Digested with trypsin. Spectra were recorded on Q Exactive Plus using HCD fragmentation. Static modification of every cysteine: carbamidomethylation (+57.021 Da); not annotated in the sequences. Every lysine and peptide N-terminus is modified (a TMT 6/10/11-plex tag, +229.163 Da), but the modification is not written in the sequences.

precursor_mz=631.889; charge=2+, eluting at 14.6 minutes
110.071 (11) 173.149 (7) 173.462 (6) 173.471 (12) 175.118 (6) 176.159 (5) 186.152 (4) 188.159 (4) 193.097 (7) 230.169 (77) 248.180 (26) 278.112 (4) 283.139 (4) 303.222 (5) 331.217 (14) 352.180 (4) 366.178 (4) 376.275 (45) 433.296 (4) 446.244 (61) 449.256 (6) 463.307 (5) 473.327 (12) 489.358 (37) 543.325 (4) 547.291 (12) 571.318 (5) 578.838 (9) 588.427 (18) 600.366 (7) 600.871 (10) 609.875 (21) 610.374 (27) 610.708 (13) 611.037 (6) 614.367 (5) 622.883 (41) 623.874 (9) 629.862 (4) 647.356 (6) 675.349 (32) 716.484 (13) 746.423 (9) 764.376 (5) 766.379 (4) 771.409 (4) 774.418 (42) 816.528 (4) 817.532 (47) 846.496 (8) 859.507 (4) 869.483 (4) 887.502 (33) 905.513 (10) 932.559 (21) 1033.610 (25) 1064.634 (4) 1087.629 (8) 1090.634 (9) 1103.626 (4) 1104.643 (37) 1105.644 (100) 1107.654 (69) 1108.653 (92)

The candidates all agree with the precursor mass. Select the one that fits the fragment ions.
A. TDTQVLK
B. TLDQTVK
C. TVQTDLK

Answer A: TDTQVLK.

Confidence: very strong
Peaks accounted for: {"y1": 376.275, "y2": 489.358, "y3": 588.427, "y4": 716.484, "y5": 817.532, "y6": 932.559, "b1": 331.217, "b2": 446.244, "b3": 547.291, "b4": 675.349, "b5": 774.418, "b6": 887.502, "b6-H2O": 869.483, "a1": 303.222, "a4": 647.356, "a5": 746.423, "a6": 859.507, "prec-H2O++": 622.883, "cleaved tag": 230.169}